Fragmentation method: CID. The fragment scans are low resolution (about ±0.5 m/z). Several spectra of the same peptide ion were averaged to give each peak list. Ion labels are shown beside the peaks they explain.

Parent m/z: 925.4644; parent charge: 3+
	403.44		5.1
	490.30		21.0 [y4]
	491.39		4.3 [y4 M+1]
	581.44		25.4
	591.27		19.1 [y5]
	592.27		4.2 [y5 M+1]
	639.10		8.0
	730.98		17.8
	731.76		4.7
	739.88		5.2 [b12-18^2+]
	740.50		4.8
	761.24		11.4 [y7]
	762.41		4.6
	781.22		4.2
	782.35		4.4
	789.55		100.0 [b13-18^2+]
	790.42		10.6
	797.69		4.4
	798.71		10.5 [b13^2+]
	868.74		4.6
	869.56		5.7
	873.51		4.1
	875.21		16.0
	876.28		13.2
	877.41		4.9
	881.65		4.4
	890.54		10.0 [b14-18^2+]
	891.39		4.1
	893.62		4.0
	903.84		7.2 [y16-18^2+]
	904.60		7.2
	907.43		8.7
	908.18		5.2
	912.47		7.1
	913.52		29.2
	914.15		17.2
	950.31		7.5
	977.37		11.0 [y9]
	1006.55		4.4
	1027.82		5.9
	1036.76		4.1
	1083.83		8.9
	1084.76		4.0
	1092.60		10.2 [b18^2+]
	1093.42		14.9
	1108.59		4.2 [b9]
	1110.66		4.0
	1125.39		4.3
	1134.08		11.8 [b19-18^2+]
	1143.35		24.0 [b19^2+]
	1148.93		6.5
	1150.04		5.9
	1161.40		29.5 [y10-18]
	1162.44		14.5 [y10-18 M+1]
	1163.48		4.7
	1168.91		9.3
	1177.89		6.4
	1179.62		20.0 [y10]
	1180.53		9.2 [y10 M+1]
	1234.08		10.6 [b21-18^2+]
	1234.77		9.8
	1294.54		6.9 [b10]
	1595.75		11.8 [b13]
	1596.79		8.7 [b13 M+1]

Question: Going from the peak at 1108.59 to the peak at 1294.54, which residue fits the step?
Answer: The spacing comes out at 185.95. That corresponds to tryptophan (W), residue mass 186.08.

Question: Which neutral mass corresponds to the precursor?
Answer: Mass (neutral) 2773.371 Da, computed as (m/z − 1.00728) × 3.

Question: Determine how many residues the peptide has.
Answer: 23 residues in total.

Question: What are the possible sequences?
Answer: (itraq8)-VAAESSTGTWTTVW(ox)TDGLTSLDR - almost certain

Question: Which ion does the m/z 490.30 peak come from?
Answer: Peak m/z 490.30 -> y4: the last 4 residues (SLDR), charge 1+.

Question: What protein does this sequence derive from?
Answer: Ribulose bisphosphate carboxylase large chain (rbcL, O03042), residues 57 to 79.